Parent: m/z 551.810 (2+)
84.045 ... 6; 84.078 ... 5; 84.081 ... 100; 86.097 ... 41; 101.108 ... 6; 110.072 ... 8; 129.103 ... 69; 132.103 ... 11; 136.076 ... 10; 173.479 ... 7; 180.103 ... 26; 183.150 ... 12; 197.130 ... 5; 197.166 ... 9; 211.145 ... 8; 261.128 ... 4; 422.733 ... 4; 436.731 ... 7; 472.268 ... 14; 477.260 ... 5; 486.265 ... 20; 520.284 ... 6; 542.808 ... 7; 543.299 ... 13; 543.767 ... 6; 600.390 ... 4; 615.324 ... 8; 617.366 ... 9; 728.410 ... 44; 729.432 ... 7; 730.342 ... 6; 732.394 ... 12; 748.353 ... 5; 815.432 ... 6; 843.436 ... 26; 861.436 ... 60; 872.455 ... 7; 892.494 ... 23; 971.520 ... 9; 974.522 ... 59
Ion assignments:
132.10	y1
617.37	y5
732.39	y6
861.44	y7
974.52	y8
872.46	b7
436.73	b7²⁺
971.52	b8
477.26	b8-H2O²⁺
101.11	a1
542.81	prec-H2O²⁺
543.30	prec-NH3²⁺
84.05	immonium E-H2O
84.08	immonium K-NH3
86.10	immonium L/I
Putative IDs:
  KLEDRETVI (very high, 99%)
PTMs: none
Chemical formula: C47H83N13O17
Share of listed intensity explained: 51%
Bonds covered: 6 of 8
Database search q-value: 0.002
Source protein: Dynactin subunit 1 (DCTN1, Q14203)
Position in protein: 944-952
Neutral mass: 1101.605 Da
Residues whose order the peaks leave open: R5-T7

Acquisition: The biological material was derived from Homo sapiens. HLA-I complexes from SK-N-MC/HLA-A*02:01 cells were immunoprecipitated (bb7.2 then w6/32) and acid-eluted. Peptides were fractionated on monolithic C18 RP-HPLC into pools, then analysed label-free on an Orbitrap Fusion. Protease digestion: not performed. Mass spectrometer: Orbitrap Fusion. Fragmentation method: HCD.